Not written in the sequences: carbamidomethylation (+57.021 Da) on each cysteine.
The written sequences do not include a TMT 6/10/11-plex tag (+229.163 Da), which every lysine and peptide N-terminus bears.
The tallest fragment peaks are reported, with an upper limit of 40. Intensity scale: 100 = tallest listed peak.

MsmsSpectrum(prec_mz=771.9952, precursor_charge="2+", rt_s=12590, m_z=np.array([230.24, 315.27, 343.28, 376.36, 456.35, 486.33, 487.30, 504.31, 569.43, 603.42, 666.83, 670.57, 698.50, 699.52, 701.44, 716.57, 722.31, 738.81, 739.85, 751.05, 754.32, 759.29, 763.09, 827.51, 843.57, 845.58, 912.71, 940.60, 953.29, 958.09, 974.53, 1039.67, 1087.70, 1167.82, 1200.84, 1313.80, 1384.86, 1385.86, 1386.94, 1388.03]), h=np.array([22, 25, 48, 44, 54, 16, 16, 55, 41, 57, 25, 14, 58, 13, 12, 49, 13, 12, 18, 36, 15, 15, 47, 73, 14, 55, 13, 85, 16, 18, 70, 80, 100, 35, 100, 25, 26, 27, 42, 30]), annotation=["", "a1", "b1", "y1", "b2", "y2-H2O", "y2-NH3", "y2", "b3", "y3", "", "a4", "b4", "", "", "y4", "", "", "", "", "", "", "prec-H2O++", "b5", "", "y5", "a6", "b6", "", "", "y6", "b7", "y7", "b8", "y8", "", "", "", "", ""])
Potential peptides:
1. IILEELVQK [very strong, 99%]
PTMs: only the fixed ones
Theoretical neutral mass: 1541.9798 Da
Precursor mass error: -2.6 ppm
Explained intensity: 75%
Cleavages seen: 8 of 8
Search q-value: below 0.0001
Measured neutral mass: 1541.976 Da

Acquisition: Material from Rattus norvegicus was analysed. Sample details: strain: Han Wistar (RjHan:WI); time: 12 weeks on diet; diet: CDAA and CSAA animals mixed in one TMT plex. Digestion of the proteins employed trypsin. Fragmentation was carried out by CID, with Orbitrap Fusion Lumos as the instrument. The fragment scans are low resolution (about ±0.5 m/z).